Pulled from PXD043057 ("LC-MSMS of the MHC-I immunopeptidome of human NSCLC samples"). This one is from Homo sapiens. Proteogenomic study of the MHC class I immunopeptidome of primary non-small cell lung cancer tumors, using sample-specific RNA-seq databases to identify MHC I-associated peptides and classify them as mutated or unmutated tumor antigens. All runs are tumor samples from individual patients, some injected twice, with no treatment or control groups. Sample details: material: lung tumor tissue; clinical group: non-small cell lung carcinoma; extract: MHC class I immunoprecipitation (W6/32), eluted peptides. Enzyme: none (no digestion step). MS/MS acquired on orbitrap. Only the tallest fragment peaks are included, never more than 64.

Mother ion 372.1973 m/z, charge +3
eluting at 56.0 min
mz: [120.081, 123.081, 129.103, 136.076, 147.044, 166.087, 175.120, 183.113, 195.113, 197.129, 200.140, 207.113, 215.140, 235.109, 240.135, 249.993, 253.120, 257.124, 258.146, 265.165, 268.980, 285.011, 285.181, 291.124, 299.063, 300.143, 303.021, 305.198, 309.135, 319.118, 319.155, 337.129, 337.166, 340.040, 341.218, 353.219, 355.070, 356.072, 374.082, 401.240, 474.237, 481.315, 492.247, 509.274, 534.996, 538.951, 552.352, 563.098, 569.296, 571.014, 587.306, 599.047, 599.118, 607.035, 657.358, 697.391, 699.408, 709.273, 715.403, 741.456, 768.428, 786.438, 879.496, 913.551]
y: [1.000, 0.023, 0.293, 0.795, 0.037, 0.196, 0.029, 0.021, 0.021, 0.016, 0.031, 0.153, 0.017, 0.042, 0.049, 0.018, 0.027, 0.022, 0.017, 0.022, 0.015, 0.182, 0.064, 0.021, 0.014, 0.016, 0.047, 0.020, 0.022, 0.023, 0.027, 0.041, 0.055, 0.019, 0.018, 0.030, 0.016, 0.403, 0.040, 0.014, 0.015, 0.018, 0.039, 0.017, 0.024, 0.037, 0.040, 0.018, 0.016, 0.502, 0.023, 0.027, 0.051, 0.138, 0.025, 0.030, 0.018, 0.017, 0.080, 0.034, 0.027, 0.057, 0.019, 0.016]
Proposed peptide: YAKEKLESF
Conf.: 65%
Alternative assignments: TLTLTGQFSF [5%]
Measured neutral mass: 1113.570 Da
Peaks accounted for, assuming the first: 120.081: imm. F, 136.076: imm. Y, 166.087: y1+, 200.140: internal AK, 207.113: a2+, 235.109: b2+, 240.135: internal KE-H2O, 253.120: y2+, 258.146: internal KE, 474.237: b4-H2O+, 492.247: b4+, 715.403: b6-H2O+